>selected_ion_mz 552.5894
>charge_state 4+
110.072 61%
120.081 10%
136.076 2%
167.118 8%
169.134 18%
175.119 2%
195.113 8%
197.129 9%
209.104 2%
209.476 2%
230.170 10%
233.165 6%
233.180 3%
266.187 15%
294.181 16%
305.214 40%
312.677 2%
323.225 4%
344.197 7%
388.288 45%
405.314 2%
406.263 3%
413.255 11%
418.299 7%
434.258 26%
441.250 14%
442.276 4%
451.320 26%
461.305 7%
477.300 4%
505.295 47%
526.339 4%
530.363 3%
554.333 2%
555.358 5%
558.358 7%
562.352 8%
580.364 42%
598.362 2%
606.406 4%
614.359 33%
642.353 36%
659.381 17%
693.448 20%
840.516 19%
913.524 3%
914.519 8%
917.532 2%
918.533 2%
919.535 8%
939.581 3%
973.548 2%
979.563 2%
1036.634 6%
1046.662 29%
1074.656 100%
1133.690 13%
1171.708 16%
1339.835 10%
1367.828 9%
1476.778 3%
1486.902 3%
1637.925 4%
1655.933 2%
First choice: [TMTpro]-EAHK[TMTpro]PPVFIEK[TMTpro], secure, 99%
PTMs: a TMTpro tag on the N-terminus, a TMTpro tag on K4 and a TMTpro tag on K11 | Chemical formula: C85[13C]21H170N18[15N]6O25 | Theoretical neutral mass: 2206.3296 Da | Precursor mass error: -0.5 ppm | Share of listed intensity explained: 76% | Cleavages seen: 10 of 10 | Protein's organism: Homo sapiens | Precursor neutral mass: 2206.328 Da
Fragment ions:
y1+: 451.320
y2+: 580.364
y3+: 693.448
y4+: 840.516
y5+: 939.581
y6+: 1036.634
y7+: 1133.690
b1+: 434.258
b2+: 505.295
b3+: 642.353
b4+: 1074.656
b5+: 1171.708
b7+: 1367.828
y2-H2O+: 562.352
b3-H2O++: 312.677
a1+: 406.263
a2+: 477.300
a3+: 614.359
a4+: 1046.662
a7+: 1339.835
internal PP-CO: 167.118
internal PV-CO: 169.134
internal PP: 195.113
internal PV: 197.129
internal AH: 209.104
internal PPV: 294.181
internal PVF: 344.197
internal PPVF: 441.250
internal K[TMTpro]P: 530.363
internal PPVFI: 554.333
imm. H: 110.072
imm. F: 120.081
intact tag: 305.214

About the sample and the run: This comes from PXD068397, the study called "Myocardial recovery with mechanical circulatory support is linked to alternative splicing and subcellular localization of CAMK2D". The sample derives from Homo sapiens. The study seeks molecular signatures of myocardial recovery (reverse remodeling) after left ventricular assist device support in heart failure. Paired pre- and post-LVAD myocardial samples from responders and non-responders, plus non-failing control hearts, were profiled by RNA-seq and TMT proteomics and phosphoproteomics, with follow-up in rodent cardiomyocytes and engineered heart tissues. Proteins were cut into peptides with trypsin. Tandem mass spectra were obtained on Q Exactive HF-X. Fragment peaks have been charge-reduced to 1+ wherever their charge could be determined.